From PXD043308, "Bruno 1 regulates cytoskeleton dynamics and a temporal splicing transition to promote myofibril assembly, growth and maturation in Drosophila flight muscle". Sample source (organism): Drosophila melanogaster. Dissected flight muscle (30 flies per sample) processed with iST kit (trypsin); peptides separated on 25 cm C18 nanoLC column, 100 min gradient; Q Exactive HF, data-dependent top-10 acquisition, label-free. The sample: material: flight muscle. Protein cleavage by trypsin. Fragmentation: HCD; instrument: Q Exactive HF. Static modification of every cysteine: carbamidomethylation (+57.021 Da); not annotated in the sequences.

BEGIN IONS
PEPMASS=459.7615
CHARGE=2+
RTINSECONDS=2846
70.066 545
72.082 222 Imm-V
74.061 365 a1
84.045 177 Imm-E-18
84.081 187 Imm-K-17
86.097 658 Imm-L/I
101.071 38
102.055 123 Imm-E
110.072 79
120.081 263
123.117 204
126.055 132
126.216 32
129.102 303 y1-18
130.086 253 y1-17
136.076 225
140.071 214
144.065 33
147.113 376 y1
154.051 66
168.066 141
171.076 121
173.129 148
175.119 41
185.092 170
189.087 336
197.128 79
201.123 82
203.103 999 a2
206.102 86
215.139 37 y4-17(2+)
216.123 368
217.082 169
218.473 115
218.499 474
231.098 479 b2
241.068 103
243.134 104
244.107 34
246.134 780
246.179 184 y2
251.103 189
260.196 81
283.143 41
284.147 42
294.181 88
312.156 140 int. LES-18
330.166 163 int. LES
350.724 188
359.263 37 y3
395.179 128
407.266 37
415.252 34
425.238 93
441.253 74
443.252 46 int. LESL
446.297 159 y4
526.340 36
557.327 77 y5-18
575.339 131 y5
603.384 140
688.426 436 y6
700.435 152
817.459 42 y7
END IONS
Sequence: TELESLVK
Posterior probability: 99%
Alternative assignments: -
Precursor mass error: +1.6 ppm
Explained intensity: 46%
Bond coverage: 7 of 7
Observed mass: 917.508 Da
Order not fixed by the main ion series: none